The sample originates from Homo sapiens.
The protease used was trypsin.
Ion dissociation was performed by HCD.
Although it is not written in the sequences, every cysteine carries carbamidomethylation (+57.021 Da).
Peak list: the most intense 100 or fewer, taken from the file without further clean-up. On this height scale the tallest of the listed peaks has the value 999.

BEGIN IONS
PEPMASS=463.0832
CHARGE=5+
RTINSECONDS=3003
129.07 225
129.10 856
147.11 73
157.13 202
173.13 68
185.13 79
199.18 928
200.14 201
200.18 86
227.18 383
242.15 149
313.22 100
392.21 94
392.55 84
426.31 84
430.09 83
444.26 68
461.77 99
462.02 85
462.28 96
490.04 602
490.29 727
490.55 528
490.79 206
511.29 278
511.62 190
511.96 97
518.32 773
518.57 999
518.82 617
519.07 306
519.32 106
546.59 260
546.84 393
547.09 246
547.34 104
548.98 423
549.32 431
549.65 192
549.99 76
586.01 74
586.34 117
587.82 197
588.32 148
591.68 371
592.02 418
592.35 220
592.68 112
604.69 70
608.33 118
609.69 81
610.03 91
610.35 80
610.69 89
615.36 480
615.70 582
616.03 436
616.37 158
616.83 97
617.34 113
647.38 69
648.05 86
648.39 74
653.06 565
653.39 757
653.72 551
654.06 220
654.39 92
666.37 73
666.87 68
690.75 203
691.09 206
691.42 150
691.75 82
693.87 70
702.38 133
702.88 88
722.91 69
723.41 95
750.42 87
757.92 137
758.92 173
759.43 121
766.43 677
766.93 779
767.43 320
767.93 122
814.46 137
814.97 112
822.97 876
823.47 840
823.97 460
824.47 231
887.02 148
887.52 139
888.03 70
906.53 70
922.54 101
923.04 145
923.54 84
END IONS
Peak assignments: 147.11: y(1), 616.83: y(10)++, 666.37: y(11)++, 766.43: y(13)++, 511.29: y(13)+++, 822.97: y(14)++, 548.98: y(14)+++, 887.02: y(15)++, 591.68: y(15)+++, 922.54: y(16)++, 615.36: y(16)+++, 653.06: y(17)+++, 690.75: y(18)+++, 129.07: b(2), 242.15: b(3), 129.10: y(1)-H2O, 608.33: y(10)-NH3++, 757.92: y(13)-NH3++, 814.46: y(14)-NH3++, 313.22: LAK internal, 426.31: ILAK internal, 511.62: y(13)+++ isotope, 511.96: y(13)+++ 2nd isotope, 549.32: y(14)+++ isotope, 549.65: y(14)+++ 2nd isotope, 549.99: y(14)+++ 3rd isotope, 592.02: y(15)+++ isotope, 592.35: y(15)+++ 2nd isotope, 592.68: y(15)+++ 3rd isotope, 615.70: y(16)+++ isotope, 616.03: y(16)+++ 2nd isotope, 616.37: y(16)+++ 3rd isotope, 617.34: y(10)++ isotope, 653.39: y(17)+++ isotope, 653.72: y(17)+++ 2nd isotope, 654.06: y(17)+++ 3rd isotope, 666.87: y(11)++ isotope, 691.09: y(18)+++ isotope, 691.42: y(18)+++ 2nd isotope, 691.75: y(18)+++ 3rd isotope, 766.93: y(13)++ isotope, 767.43: y(13)++ 2nd isotope, 767.93: y(13)++ 3rd isotope, 814.97: y(14)-NH3++ isotope, 823.47: y(14)++ isotope, 823.97: y(14)++ 2nd isotope, 824.47: y(14)++ 3rd isotope, 887.52: y(15)++ isotope, 888.03: y(15)++ 2nd isotope, 923.04: y(16)++ isotope, 923.54: y(16)++ 2nd isotope
Peptide: GAIILAKLSIVPVRRGYWGNK [almost certain]
Mods: none | Intensity explained: 58% | Bond coverage: 10 of 20 | Source protein: Small ribosomal subunit protein uS5 (RPS2, P15880) | Protein's organism: Homo sapiens | Measured neutral mass: 2310.380 Da | Order not fixed by the main ion series: G1-A2, S9-I10, P12-N20